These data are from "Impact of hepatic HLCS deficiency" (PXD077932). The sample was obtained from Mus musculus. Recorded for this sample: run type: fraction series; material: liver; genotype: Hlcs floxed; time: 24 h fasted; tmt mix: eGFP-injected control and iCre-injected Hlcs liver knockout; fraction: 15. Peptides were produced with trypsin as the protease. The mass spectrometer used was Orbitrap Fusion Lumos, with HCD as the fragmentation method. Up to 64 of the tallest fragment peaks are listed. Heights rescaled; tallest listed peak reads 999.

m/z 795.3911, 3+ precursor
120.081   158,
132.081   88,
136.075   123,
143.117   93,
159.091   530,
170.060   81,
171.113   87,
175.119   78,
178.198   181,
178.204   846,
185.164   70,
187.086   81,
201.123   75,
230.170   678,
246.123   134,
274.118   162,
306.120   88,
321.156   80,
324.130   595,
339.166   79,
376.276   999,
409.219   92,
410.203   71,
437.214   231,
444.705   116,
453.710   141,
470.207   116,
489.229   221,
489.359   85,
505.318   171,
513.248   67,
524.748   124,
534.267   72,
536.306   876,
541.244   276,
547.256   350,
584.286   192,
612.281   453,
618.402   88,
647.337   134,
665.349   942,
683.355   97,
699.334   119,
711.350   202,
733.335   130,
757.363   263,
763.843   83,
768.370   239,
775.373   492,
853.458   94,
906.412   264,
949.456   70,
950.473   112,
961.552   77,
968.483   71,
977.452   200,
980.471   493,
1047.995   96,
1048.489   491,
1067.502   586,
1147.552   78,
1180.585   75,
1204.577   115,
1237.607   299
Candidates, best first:
#1 DAHLPPGSMAAVGLSWEEC(cam)K(tmt) (99%)
Modifications: carbamidomethylation on C19 and a TMT 6/10/11-plex tag on K20
Molecular formula: C101[13C]4H163N26[15N]O32S2
Intensity explained: 69%
Cleavages seen: 14 of 19
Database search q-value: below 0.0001
Interpreted peaks: 376.276 = y_1 +K(tmt) | 536.306 = y_2 +C(cam) | 665.349 = y_3 +E | 980.471 = y_5 +WE | 1067.502 = y_6 +S | 1180.585 = y_7 +L | 1237.607 = y_8 +G | 324.130 = b_3 +DAH | 437.214 = b_4 +L | 534.267 = b_5 +P | 775.373 = b_8 +PGS | 906.412 = b_9 +M | 453.710 = b_9²⁺ | 977.452 = b_10 +A | 489.229 = b_10²⁺ | 1048.489 = b_11 +A | 524.748 = b_11²⁺ | 1147.552 = b_12 +V | 1204.577 = b_13 +G | 647.337 = y_3-H2O | 306.120 = b_3-H2O | 757.363 = b_8-H2O | 444.705 = b_9-H2O²⁺ | 409.219 = a_4 | 949.456 = a_10 | 143.117 = int. AV-CO | 171.113 = int. AV | 201.123 = int. LS | 246.123 = int. SW-CO | 274.118 = int. SW | 339.166 = int. PPGS | 470.207 = int. PPGSM | 541.244 = int. PPGSMA | 159.091 = imm(W) | 230.170 = cleaved tag